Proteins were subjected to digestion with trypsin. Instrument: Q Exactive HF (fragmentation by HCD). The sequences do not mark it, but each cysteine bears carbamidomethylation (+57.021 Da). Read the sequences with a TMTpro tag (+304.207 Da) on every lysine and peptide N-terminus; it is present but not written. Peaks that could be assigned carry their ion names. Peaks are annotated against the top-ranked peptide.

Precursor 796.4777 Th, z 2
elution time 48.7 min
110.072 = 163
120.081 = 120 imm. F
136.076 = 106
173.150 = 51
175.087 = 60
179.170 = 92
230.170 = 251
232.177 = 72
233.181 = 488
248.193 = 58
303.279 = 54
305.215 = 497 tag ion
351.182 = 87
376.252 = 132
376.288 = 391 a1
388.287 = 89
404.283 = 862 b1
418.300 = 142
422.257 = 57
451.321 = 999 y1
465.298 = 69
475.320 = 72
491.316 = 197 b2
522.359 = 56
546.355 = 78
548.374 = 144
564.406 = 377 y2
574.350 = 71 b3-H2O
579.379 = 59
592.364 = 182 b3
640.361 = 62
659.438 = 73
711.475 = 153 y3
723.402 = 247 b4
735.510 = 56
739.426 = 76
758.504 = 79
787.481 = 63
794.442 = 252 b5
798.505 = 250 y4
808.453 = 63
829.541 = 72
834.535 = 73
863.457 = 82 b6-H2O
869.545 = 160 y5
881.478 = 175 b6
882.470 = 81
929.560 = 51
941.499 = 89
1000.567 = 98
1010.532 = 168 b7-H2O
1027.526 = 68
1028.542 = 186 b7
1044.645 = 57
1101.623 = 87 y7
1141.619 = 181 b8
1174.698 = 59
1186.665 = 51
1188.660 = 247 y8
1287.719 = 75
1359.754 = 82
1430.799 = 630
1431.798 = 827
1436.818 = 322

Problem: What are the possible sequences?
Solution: VSTMASFLK - near certain, 99%

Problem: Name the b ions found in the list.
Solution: b1, b2, b3, b4, b5, b6, b7 and b8.

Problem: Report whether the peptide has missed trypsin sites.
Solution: No site was missed.

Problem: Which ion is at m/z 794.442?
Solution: The ion observed at m/z 794.442 is b5. It represents the first 5 residues (VSTMA), charge 1+.